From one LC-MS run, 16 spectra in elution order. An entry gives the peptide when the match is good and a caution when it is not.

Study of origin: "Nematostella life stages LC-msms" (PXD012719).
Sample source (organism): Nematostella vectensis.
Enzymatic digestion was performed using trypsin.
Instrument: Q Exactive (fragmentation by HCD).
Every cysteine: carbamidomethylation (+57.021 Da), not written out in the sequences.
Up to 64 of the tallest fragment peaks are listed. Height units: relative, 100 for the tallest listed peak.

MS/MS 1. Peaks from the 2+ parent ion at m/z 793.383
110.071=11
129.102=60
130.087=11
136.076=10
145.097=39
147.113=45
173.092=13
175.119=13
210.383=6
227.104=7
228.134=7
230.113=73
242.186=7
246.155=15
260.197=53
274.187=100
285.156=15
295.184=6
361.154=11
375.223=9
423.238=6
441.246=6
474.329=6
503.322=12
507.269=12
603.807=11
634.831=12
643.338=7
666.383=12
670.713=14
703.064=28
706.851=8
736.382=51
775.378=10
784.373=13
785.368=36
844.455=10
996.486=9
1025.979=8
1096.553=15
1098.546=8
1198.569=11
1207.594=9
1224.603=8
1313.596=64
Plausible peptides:
1. TAGMQTDDVYKDIK with an M+1 precursor (firm)
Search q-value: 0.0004
Neutral mass: 1584.751 Da (M+1 peak)
Peak labels: [(147.113, "y1+"), (260.197, "y2+"), (375.223, "y3+"), (503.322, "y4+"), (666.383, "y5+"), (1096.553, "y9+"), (1224.603, "y10+"), (173.092, "b2+"), (230.113, "b3+"), (361.154, "b4+"), (129.102, "y1-H2O+"), (130.087, "y1-NH3+"), (242.186, "y2-H2O+"), (1207.594, "y10-NH3+"), (603.807, "y10-H2O++"), (145.097, "a2+"), (784.373, "parent-NH3++"), (136.076, "immonium Y")]

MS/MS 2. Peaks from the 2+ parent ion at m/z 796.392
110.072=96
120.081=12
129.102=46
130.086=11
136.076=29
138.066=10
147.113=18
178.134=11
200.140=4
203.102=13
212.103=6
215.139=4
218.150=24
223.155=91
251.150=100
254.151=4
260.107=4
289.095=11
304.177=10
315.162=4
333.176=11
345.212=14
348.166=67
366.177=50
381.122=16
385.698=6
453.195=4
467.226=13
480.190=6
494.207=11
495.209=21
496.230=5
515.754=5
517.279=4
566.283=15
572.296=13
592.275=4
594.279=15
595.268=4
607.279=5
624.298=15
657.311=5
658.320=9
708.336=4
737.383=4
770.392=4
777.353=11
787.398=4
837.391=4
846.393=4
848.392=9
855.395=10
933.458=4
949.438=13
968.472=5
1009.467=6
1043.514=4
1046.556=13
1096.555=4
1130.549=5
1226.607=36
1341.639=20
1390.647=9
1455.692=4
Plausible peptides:
1. HLDPSGTFIQYDAK (firm)
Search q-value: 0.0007
Neutral mass: 1590.769 Da
Peak labels: [(147.113, "y1+"), (218.150, "y2+"), (333.176, "y3+"), (624.298, "y5+"), (737.383, "y6+"), (1226.607, "y11+"), (1341.639, "y12+"), (251.150, "b2+"), (366.177, "b3+"), (607.279, "b6+"), (708.336, "b7+"), (855.395, "b8+"), (968.472, "b9+"), (1096.555, "b10+"), (129.102, "y1-H2O+"), (130.086, "y1-NH3+"), (200.140, "y2-H2O+"), (315.162, "y3-H2O+"), (348.166, "b3-H2O+"), (837.391, "b8-H2O+"), (223.155, "a2+"), (110.072, "immonium H"), (120.081, "immonium F"), (136.076, "immonium Y")]

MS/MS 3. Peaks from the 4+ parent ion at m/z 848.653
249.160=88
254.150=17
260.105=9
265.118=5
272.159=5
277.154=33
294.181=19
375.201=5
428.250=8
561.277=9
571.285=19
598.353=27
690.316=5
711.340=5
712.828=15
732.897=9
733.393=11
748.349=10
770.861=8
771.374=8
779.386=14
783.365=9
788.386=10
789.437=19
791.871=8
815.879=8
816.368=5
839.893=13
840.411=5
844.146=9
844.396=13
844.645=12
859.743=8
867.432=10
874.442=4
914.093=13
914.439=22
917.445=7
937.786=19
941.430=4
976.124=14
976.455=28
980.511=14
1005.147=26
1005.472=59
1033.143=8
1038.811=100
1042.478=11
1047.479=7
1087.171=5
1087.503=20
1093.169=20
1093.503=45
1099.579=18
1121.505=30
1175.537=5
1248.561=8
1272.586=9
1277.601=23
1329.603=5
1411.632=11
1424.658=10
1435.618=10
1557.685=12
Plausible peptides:
1. IYTSDAYTARPYSSEQPPPRPTEPDNYFK with an M+1 precursor (good)
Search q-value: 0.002
Neutral mass: 3390.583 Da (M+1 peak)
Peak labels: [(294.181, "y2+"), (571.285, "y4+"), (783.365, "y6+"), (779.386, "y13++"), (859.743, "y22+++"), (914.093, "y23+++"), (937.786, "y24+++"), (976.124, "y25+++"), (1005.147, "y26+++"), (1038.811, "y27+++"), (1093.169, "y28+++"), (277.154, "b2+"), (1033.143, "b27+++"), (770.861, "y13-NH3++"), (1005.472, "b18-H2O++"), (249.160, "a2+"), (844.146, "parent-NH3++++"), (265.118, "int YT"), (844.396, "parent-NH3++++ M+1"), (844.645, "parent-NH3++++ M+2"), (976.455, "y25+++ M+1"), (1093.503, "y28+++ M+1")]

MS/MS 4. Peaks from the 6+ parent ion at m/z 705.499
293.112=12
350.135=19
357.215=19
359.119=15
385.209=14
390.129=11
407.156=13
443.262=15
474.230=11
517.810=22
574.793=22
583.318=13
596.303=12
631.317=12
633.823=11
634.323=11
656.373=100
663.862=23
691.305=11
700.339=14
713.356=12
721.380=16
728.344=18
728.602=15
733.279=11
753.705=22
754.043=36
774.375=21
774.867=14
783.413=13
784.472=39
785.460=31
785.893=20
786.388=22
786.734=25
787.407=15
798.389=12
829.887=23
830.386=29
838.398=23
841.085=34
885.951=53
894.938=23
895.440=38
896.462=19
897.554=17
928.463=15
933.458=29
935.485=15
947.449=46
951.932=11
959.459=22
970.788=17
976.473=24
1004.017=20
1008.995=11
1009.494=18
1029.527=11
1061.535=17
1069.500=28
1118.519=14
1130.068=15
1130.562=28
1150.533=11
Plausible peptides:
1. GVDIQTYNEDYENYYVHDHVSIEDYEHLKPGQQVK with an M+3 precursor (good)
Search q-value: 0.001
Neutral mass: 4226.950 Da (M+3 peak)
Peak labels: [(656.373, "y6+"), (784.472, "y7+"), (897.554, "y8+"), (517.810, "y9++"), (663.862, "y11++"), (721.380, "y12++"), (785.893, "y13++"), (885.951, "y15++"), (935.485, "y16++"), (1004.017, "y17++"), (1061.535, "y18++"), (1130.068, "y19++"), (753.705, "y19+++"), (786.734, "y20+++"), (841.085, "y21+++"), (895.440, "y22+++"), (933.458, "y23+++"), (976.473, "y24+++"), (385.209, "b4+"), (357.215, "y3-NH3+"), (596.303, "b6-H2O+"), (293.112, "int YE"), (359.119, "int NED"), (407.156, "int YNE"), (754.043, "y19+++ M+1"), (786.388, "y13++ M+1"), (1130.562, "y19++ M+1")]

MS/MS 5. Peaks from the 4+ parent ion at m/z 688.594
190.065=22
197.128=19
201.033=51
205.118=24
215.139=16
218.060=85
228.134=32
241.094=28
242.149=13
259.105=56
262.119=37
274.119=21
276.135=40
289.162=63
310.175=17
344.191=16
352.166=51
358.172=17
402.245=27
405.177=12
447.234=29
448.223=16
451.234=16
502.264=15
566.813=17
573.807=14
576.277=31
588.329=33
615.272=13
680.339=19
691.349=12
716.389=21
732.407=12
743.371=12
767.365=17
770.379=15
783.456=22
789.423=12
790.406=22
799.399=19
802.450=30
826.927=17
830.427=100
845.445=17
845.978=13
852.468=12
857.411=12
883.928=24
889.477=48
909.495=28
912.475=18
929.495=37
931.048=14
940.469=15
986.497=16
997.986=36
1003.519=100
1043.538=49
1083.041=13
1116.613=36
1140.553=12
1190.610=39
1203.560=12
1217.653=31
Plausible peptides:
1. GCFQEALKEGDGQLTLNSLIEHYK with an M+1 precursor (good)
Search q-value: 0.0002
Neutral mass: 2750.347 Da (M+1 peak)
Peak labels: [(310.175, "y2+"), (447.234, "y3+"), (576.277, "y4+"), (802.450, "y6+"), (889.477, "y7+"), (1003.519, "y8+"), (502.264, "y8++"), (1116.613, "y9+"), (1217.653, "y10+"), (218.060, "b2+"), (986.497, "y8-NH3+"), (190.065, "a2+"), (405.177, "int FQE")]

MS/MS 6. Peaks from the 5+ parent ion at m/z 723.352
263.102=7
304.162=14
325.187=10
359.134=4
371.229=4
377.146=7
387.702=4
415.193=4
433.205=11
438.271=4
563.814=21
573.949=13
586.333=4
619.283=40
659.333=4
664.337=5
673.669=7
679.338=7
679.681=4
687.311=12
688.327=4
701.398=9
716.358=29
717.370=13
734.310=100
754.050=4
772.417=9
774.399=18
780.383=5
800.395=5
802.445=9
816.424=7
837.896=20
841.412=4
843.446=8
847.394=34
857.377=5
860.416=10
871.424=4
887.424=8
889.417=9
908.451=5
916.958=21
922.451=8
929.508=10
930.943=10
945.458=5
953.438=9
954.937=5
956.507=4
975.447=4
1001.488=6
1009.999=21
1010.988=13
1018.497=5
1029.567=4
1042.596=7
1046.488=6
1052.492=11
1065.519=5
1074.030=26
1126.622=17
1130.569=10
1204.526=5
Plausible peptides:
1. LKETDTVTTNHLHNDLWQIFDNQIDWEER with an M+2 precursor (firm)
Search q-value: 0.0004
Neutral mass: 3611.724 Da (M+2 peak)
Peak labels: [(304.162, "y2+"), (433.205, "y3+"), (619.283, "y4+"), (734.310, "y5+"), (847.394, "y6+"), (975.447, "y7+"), (1204.526, "y9+"), (371.229, "b3+"), (860.416, "b15++"), (573.949, "b15+++"), (916.958, "b16++"), (1009.999, "b17++"), (673.669, "b17+++"), (1074.030, "b18++"), (716.358, "b18+++"), (1130.569, "b19++"), (754.050, "b19+++"), (841.412, "b21+++"), (415.193, "y3-H2O+"), (908.451, "b16-NH3++"), (1001.488, "b17-NH3++"), (1065.519, "b18-NH3++"), (263.102, "int FD"), (377.146, "int FDN")]

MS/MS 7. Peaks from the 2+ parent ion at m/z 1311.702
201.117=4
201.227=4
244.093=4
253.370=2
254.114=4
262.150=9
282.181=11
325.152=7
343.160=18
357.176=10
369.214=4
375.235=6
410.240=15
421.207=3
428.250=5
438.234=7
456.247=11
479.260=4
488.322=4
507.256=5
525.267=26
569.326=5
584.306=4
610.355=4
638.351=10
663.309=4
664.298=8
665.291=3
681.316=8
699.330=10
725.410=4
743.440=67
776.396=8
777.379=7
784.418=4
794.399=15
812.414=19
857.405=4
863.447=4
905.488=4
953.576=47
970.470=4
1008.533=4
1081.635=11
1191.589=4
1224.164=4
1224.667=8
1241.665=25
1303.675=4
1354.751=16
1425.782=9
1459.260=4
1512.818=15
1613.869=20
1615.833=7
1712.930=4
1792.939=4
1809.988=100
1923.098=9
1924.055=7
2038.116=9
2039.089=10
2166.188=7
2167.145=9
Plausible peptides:
1. SSPAIQDLPVTSAICQPLPGTLISR with an M+1 precursor (firm)
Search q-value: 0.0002
Neutral mass: 2621.389 Da (M+1 peak)
Peak labels: [(262.150, "y2+"), (375.235, "y3+"), (488.322, "y4+"), (743.440, "y7+"), (953.576, "y9+"), (1081.635, "y10+"), (1241.665, "y11+"), (1354.751, "y12+"), (1425.782, "y13+"), (1512.818, "y14+"), (1613.869, "y15+"), (1712.930, "y16+"), (1809.988, "y17+"), (905.488, "y17++"), (2038.116, "y19+"), (1224.164, "y23++"), (343.160, "b4+"), (456.247, "b5+"), (584.306, "b6+"), (699.330, "b7+"), (812.414, "b8+"), (1008.533, "b10+"), (1792.939, "y17-NH3+"), (254.114, "b3-H2O+"), (325.152, "b4-H2O+"), (438.234, "b5-H2O+"), (681.316, "b7-H2O+"), (794.399, "b8-H2O+"), (428.250, "a5+"), (784.418, "a8+"), (244.093, "int QD"), (282.181, "int PAI"), (357.176, "int IQD"), (369.214, "int SPAI"), (410.240, "int PAIQ"), (525.267, "int PAIQD"), (569.326, "int PVTSAI"), (638.351, "int PAIQDL"), (1224.667, "y23++ M+1")]

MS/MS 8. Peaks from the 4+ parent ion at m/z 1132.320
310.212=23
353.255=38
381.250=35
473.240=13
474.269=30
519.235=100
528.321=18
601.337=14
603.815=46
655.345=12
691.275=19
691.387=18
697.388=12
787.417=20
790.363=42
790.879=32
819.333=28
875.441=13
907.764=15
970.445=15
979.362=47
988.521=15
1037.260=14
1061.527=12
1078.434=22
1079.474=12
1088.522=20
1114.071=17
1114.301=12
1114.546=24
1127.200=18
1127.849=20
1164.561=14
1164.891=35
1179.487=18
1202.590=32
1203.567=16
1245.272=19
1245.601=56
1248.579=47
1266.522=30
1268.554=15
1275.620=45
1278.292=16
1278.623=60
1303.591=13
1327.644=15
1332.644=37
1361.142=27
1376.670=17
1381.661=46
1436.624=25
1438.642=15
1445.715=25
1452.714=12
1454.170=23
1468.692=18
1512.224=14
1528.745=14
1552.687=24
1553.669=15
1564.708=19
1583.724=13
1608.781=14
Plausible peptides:
1. APLVFYVELLDIKDGEPKPNTFNEVDSNGDNRLSFDEVAR with an M+3 precursor (good)
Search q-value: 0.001
Neutral mass: 4525.251 Da (M+3 peak)
Peak labels: [(474.269, "y4+"), (603.815, "y10++"), (790.363, "y14++"), (1248.579, "y22++"), (1361.142, "y24++"), (907.764, "y24+++"), (1454.170, "y26++"), (1088.522, "y29+++"), (1164.561, "y31+++"), (1245.272, "y33+++"), (1278.292, "y34+++"), (1332.644, "y35+++"), (1381.661, "y36+++"), (381.250, "b4+"), (528.321, "b5+"), (691.387, "b6+"), (1303.591, "y23-H2O++"), (353.255, "a4+"), (310.212, "int PLV"), (1164.891, "y31+++ M+1"), (1245.601, "y33+++ M+1"), (1278.623, "y34+++ M+1")]

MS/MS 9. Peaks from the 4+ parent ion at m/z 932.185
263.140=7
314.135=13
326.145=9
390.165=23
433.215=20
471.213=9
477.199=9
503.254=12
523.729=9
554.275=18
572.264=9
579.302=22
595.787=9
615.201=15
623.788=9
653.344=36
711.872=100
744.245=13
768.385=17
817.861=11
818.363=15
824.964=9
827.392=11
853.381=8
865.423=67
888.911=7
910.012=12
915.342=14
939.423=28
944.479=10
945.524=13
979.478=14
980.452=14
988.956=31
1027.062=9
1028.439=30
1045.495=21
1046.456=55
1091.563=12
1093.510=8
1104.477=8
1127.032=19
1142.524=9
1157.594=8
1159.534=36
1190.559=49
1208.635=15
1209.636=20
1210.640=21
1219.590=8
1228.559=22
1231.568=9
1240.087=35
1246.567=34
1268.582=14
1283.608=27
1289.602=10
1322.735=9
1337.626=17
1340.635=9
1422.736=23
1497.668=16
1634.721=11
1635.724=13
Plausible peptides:
1. WFHTCGGSLISPEYIVTAAHCFPNNPDVTMFR with an M+1 precursor (firm)
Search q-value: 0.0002
Neutral mass: 3724.711 Da (M+1 peak)
Peak labels: [(554.275, "y4+"), (653.344, "y5+"), (865.423, "y7+"), (433.215, "y7++"), (979.478, "y8+"), (1093.510, "y9+"), (1190.559, "y10+"), (595.787, "y10++"), (1337.626, "y11+"), (1497.668, "y12+"), (1634.721, "y13+"), (817.861, "y13++"), (853.381, "y14++"), (888.911, "y15++"), (939.423, "y16++"), (988.956, "y17++"), (1045.495, "y18++"), (1127.032, "y19++"), (1240.087, "y21++"), (1283.608, "y22++"), (471.213, "b3+"), (572.264, "b4+"), (1046.456, "b9+"), (523.729, "b9++"), (1159.534, "b10+"), (1246.567, "b11+"), (623.788, "b11++"), (1635.724, "b14+"), (818.363, "b14++"), (980.452, "y17-NH3++"), (1231.568, "y21-NH3++"), (1028.439, "b9-H2O+"), (1228.559, "b11-H2O+"), (314.135, "int SPE"), (326.145, "int PNN"), (390.165, "int PEY"), (477.199, "int SPEY")]

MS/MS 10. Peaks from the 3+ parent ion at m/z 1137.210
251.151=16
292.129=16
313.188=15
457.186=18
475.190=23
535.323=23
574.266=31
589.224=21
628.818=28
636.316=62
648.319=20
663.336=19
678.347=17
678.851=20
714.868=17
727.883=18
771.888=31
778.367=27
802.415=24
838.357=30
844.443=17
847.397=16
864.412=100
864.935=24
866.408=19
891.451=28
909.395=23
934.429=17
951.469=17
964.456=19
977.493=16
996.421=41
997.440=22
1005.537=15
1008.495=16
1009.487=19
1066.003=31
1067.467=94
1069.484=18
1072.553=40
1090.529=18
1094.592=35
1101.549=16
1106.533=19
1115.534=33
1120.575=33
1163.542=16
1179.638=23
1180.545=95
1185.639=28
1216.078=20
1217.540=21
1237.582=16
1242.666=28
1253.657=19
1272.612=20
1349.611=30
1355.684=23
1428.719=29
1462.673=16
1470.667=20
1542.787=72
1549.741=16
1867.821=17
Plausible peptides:
1. VN[-17.0265]GHTRPVLDLGWNPFDDNVIASASEDCSIK (speculative)
Neutral mass: 3408.608 Da
Peak labels: [(838.357, "y7+"), (909.395, "y8+"), (996.421, "y9+"), (1067.467, "y10+"), (1180.545, "y11+"), (1867.821, "y17+"), (934.429, "y17++"), (648.319, "b6+"), (844.443, "b8+"), (1072.553, "b10+"), (1185.639, "b11+"), (1242.666, "b12+"), (1428.719, "b13+"), (714.868, "b13++"), (1542.787, "b14+"), (771.888, "b14++"), (951.469, "b17++"), (1066.003, "b19++"), (1115.534, "b20++"), (1163.542, "y11-NH3+"), (475.190, "b5-NH3+"), (1106.533, "b20-H2O++"), (589.224, "int PFDDN")]

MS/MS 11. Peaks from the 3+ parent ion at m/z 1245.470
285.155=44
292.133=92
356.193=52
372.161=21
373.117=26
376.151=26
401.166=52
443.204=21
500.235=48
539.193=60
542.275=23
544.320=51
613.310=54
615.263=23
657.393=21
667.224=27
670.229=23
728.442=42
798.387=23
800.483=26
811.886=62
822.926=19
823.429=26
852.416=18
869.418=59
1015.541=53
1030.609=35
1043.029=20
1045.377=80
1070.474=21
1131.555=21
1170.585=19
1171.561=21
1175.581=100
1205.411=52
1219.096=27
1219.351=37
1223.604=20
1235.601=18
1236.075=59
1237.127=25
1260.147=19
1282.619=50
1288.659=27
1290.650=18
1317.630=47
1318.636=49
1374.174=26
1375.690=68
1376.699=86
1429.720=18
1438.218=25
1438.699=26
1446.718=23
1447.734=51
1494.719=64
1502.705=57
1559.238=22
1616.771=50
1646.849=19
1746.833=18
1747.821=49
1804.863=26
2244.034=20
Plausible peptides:
1. AVNAWAGQANMDDWCNSNCAAGYCPDYMCSCL with an M+2 precursor (good)
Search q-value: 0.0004
Neutral mass: 3733.388 Da (M+2 peak)
Peak labels: [(292.133, "y2+"), (539.193, "y4+"), (670.229, "y5+"), (1045.377, "y8+"), (1205.411, "y9+"), (285.155, "b3+"), (356.193, "b4+"), (542.275, "b5+"), (613.310, "b6+"), (798.387, "b8+"), (869.418, "b9+"), (373.117, "int CPD"), (376.151, "int PDY"), (443.204, "int NAWA"), (667.224, "int PDYMC")]

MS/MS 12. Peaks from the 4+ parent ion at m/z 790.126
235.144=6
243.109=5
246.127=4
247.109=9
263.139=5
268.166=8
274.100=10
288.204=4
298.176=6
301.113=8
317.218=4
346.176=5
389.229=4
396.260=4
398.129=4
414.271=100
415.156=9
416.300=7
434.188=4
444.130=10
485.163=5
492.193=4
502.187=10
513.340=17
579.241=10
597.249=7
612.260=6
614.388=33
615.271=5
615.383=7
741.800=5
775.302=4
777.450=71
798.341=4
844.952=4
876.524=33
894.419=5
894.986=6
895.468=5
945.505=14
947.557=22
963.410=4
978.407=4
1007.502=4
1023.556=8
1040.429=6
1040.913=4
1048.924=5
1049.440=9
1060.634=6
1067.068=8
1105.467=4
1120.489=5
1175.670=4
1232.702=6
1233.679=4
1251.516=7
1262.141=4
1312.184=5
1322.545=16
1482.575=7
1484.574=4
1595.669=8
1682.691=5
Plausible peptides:
1. SDASSMVYHCLACLSNQGDLAVYTVPGLK with an M+1 precursor (firm)
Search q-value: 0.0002
Neutral mass: 3156.475 Da (M+1 peak)
Peak labels: [(317.218, "y3+"), (414.271, "y4+"), (513.340, "y5+"), (614.388, "y6+"), (777.450, "y7+"), (389.229, "y7++"), (876.524, "y8+"), (947.557, "y9+"), (1060.634, "y10+"), (1175.670, "y11+"), (1232.702, "y12+"), (274.100, "b3+"), (978.407, "b9+"), (1251.516, "b11+"), (1322.545, "b12+"), (1482.575, "b13+"), (741.800, "b13++"), (1595.669, "b14+"), (798.341, "b14++"), (1682.691, "b15+"), (1048.924, "b19++"), (1105.467, "b20++"), (396.260, "y4-H2O+"), (1040.429, "b19-NH3++"), (235.144, "int VY-CO"), (243.109, "int NQ"), (263.139, "int VY"), (268.166, "int PGL"), (298.176, "int TVP"), (301.113, "int QGD"), (415.156, "int NQGD")]

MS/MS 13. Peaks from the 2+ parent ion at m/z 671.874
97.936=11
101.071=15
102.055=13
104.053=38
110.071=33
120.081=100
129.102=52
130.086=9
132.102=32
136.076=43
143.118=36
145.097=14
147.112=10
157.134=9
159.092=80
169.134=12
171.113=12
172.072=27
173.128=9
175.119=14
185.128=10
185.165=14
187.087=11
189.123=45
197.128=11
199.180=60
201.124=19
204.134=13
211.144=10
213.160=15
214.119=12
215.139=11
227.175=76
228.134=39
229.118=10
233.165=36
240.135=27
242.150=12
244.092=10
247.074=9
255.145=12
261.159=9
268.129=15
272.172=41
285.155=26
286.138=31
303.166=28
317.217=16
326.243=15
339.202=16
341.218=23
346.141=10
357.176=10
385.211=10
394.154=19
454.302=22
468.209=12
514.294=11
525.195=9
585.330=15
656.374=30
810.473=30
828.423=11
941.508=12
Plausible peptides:
1. LIVQLQDMVNGL (firm)
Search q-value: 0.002
Neutral mass: 1341.733 Da
Peak labels: [(132.102, "y1+"), (189.123, "y2+"), (303.166, "y3+"), (227.175, "b2+"), (326.243, "b3+"), (454.302, "b4+"), (810.473, "b7+"), (941.508, "b8+"), (171.113, "y2-H2O+"), (285.155, "y3-H2O+"), (286.138, "y3-NH3+"), (385.211, "y4-NH3+"), (199.180, "a2+"), (341.218, "int IVQ"), (346.141, "int DMV"), (357.176, "int LQD"), (101.071, "immonium Q"), (104.053, "immonium M")]

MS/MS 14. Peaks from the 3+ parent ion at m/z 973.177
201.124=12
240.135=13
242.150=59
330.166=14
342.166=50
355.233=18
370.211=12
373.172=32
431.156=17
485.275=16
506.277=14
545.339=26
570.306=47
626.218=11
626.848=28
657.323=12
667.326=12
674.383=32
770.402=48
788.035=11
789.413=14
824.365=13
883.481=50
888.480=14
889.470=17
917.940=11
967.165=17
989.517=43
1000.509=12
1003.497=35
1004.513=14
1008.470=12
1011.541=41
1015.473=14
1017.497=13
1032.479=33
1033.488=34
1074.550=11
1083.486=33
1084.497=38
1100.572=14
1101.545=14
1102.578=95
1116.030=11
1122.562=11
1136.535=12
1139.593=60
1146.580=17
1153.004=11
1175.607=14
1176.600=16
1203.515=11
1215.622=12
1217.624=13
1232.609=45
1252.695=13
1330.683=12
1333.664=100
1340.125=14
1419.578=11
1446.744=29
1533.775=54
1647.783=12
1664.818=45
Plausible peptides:
1. KQDIGDILQQIMSITDQSLDEAQAKK with an M+1 precursor (firm)
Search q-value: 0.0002
Neutral mass: 2916.509 Da (M+1 peak)
Peak labels: [(545.339, "y5+"), (674.383, "y6+"), (789.413, "y7+"), (989.517, "y9+"), (1232.609, "y11+"), (1333.664, "y12+"), (667.326, "y12++"), (1446.744, "y13+"), (1533.775, "y14+"), (1664.818, "y15+"), (889.470, "y16++"), (1017.497, "y18++"), (1330.683, "y24++"), (485.275, "b4+"), (657.323, "b6+"), (770.402, "b7+"), (883.481, "b8+"), (1011.541, "b9+"), (506.277, "b9++"), (1139.593, "b10+"), (570.306, "b10++"), (1252.695, "b11+"), (626.848, "b11++"), (1100.572, "y10-NH3+"), (1647.783, "y15-NH3+"), (240.135, "b2-NH3+"), (1122.562, "b10-NH3+"), (967.165, "parent-NH3+++"), (201.124, "int SI"), (242.150, "int LQ"), (330.166, "int ITD"), (355.233, "int ILQ"), (370.211, "int LQQ")]

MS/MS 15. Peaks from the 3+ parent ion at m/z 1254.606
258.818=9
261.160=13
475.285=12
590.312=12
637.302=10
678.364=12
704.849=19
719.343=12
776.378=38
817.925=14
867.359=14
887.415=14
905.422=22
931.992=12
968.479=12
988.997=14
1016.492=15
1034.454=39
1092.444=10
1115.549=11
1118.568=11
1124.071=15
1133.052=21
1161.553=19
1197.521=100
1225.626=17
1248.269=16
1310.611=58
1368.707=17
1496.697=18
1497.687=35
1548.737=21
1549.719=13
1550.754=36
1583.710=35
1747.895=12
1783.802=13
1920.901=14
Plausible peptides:
1. FIEEQDRDKFVLLLDDAESWIYEEGEDQSIK with an M+2 precursor (fair)
2. FIEEQ[+0.9840]DRDKFVLLLDDAESWIYEEGEDQSIK with an M+1 precursor (speculative)
Either deamidation, or the instrument picked a heavier isotope.
Neutral mass: 3760.796 Da (M+2 peak)
Peak labels (first sequence): [(475.285, "y4+"), (590.312, "y5+"), (719.343, "y6+"), (776.378, "y7+"), (905.422, "y8+"), (1034.454, "y9+"), (1197.521, "y10+"), (1310.611, "y11+"), (1496.697, "y12+"), (1583.710, "y13+"), (1783.802, "y15+"), (261.160, "b2+"), (1161.553, "b9+"), (988.997, "b16++"), (887.415, "y8-H2O+"), (1548.737, "y26-NH3++"), (1248.269, "parent-NH3+++")]

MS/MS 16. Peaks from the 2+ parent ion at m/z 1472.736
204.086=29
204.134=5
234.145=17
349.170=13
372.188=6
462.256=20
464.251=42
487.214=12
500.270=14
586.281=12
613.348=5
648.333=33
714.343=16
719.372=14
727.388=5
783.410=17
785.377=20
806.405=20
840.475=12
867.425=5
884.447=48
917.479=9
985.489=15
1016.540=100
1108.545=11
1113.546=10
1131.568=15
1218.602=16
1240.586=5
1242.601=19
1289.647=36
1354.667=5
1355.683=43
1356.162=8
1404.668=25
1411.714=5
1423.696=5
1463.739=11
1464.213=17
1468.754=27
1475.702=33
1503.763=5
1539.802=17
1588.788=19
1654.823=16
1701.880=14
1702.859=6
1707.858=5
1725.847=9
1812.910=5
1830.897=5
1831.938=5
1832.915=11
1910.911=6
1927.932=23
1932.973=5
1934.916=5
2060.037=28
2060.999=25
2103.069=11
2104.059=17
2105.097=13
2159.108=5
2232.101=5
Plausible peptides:
1. GKADDVQAVTQELLADASDPLSAWLDSK with an M+1 precursor (firm)
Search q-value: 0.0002
Neutral mass: 2943.457 Da (M+1 peak)
Peak labels: [(234.145, "y2+"), (349.170, "y3+"), (462.256, "y4+"), (648.333, "y5+"), (719.372, "y6+"), (806.405, "y7+"), (1016.540, "y9+"), (1131.568, "y10+"), (1218.602, "y11+"), (1289.647, "y12+"), (1404.668, "y13+"), (1475.702, "y14+"), (1588.788, "y15+"), (1701.880, "y16+"), (1830.897, "y17+"), (2060.037, "y19+"), (2159.108, "y20+"), (372.188, "b4+"), (487.214, "b5+"), (586.281, "b6+"), (714.343, "b7+"), (785.377, "b8+"), (884.447, "b9+"), (985.489, "b10+"), (1113.546, "b11+"), (1242.601, "b12+"), (1355.683, "b13+"), (1468.754, "b14+"), (1539.802, "b15+"), (1654.823, "b16+"), (1725.847, "b17+"), (1812.910, "b18+"), (1927.932, "b19+"), (867.425, "b9-NH3+"), (1707.858, "b17-H2O+"), (1910.911, "b19-NH3+"), (1463.739, "parent-NH3++")]